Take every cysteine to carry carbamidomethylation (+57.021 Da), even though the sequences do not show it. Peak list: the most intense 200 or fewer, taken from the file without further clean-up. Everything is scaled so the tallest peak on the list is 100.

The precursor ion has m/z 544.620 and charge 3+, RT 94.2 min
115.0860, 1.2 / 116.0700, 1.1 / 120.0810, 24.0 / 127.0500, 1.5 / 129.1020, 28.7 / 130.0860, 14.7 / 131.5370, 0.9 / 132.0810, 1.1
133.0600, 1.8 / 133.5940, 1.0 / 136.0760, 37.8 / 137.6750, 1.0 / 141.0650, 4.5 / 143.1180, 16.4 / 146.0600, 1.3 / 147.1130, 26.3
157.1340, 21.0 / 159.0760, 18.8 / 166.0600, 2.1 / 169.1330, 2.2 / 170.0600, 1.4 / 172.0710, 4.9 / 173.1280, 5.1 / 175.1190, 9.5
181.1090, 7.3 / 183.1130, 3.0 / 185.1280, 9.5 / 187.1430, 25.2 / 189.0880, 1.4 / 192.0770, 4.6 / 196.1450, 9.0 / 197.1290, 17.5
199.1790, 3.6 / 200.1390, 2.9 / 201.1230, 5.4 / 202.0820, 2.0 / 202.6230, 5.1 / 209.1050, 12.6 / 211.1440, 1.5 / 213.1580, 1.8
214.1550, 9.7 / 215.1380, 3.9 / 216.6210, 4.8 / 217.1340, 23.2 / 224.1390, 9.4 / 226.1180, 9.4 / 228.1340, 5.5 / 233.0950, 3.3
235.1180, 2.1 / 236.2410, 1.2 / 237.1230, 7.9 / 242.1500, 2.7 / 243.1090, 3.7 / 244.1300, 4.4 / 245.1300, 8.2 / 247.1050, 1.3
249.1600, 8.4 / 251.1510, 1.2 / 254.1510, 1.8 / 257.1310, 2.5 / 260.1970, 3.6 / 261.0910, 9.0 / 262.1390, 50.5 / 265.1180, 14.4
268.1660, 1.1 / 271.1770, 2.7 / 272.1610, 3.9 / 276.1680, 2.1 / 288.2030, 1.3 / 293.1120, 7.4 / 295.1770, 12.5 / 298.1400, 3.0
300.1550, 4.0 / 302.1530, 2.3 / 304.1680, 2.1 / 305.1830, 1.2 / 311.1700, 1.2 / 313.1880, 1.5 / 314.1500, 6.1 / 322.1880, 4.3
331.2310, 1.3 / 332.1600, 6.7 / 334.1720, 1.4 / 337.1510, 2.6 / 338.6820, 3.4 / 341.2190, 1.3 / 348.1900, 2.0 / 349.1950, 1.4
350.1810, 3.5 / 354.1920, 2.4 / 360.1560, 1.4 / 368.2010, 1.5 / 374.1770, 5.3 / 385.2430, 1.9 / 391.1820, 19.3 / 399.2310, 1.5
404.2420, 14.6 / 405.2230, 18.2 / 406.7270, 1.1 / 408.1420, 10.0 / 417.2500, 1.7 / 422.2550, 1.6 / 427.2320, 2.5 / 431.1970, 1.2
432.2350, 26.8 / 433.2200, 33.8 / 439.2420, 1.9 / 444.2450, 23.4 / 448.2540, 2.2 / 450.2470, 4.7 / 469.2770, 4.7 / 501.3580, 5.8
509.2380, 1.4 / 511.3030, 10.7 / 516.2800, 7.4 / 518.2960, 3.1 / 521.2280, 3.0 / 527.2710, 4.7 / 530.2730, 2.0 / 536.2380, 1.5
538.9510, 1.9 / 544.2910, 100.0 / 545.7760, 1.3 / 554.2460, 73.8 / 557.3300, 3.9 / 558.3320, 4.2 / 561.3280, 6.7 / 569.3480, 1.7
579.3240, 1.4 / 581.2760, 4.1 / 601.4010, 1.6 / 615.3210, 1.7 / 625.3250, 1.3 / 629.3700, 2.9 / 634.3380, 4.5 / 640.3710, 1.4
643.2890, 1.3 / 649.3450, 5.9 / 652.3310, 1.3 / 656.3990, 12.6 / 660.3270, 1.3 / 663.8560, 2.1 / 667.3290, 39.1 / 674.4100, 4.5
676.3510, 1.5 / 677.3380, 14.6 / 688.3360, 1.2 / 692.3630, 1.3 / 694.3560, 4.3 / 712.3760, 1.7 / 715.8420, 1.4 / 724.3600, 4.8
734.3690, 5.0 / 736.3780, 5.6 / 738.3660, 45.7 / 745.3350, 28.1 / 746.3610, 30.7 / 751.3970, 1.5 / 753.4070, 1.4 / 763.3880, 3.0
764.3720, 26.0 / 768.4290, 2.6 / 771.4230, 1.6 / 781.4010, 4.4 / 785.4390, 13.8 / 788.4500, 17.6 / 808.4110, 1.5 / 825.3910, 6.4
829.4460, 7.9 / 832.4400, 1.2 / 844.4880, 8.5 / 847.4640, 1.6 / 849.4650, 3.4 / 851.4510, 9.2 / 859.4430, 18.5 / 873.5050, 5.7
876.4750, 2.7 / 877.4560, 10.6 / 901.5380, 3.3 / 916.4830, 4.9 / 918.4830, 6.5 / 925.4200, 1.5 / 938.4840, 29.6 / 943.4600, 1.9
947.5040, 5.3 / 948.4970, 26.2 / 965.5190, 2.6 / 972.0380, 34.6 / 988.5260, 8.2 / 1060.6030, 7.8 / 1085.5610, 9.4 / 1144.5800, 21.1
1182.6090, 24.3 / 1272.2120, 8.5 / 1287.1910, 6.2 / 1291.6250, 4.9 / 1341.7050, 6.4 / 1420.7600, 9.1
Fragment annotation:
mz,ion
554.2460,y4
262.1390,y2
738.3660,y6
667.3290,y5
136.0760,Y immonium
433.2200,b4-NH3
938.4840,y8
129.1020,y1-H2O
432.2350,b4-H2O
147.1130,y1
948.4970,b9-NH3
764.3720,b7-NH3
1182.6090,y10
120.0810,F immonium
217.1340,int. PF-CO
157.1340,int. LA-CO
391.1820,y3
130.0860,y1-NH3
677.3380,b6-NH3
265.1180,int. YE-CO
209.1050,int. AH
295.1770,b3-H2O
877.4560,b8-NH3
408.1420,int. YED
214.1550,a2
185.1280,int. LA
1085.5610,y9
224.1390,b2-H2O
851.4510,y7
245.1300,int. PF
1060.6030,b10-H2O
516.2800,int. PFSLA
293.1120,int. YE
181.1090,int. AH-CO
332.1600,int. PFS
314.1500,int. PFS-H2O
201.1230,int. SL
947.5040,b9-H2O
173.1280,int. SL-CO
734.3690,b13-H2O^2+
216.6210,b4-H2O^2+
450.2470,b4
781.4010,b7
244.1300,y2-H2O
322.1880,int. LAH
272.1610,int. SLA
338.6820,b6-H2O^2+
763.3880,b7-H2O
183.1130,int. SL-H2O
521.2280,int. IYED
629.3700,int. PFSLAI
876.4750,b8-H2O
242.1500,b2
965.5190,b9
235.1180,int. HP
348.1900,int. FSL
530.2730,b5-NH3
385.2430,int. SLAI
254.1510,int. SLA-H2O
676.3510,b6-H2O
313.1880,b3
536.2380,y4-H2O
334.1720,y5^2+
753.4070,a7
First choice: QLAHPFSLAIYEDK
Match confidence: confident
Not ruled out: n/a
Calculated monoisotopic mass: 1630.8355 Da; Share of listed intensity explained: 51%; Bond coverage: 12 of 13; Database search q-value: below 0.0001; From protein: Low-density lipoprotein receptor (Ldlr, P35952); Position in protein: 604-617; Species: Rattus norvegicus; Neutral mass: 1630.838 Da; Order not fixed by the main ion series: Q1-L2
Another precursor seems to contribute: DALNIETAIK, charge 2, m/z 544.30; its peaks: y2 260.1970, b3 300.1550, y5 561.3280, y6 674.4100, y7 788.4500, y8 901.5380

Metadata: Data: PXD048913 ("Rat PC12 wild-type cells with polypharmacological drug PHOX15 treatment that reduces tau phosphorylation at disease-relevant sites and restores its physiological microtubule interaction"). The sample originates from Rattus norvegicus. The peptides come from proteins digested with trypsin. MS used: Q Exactive.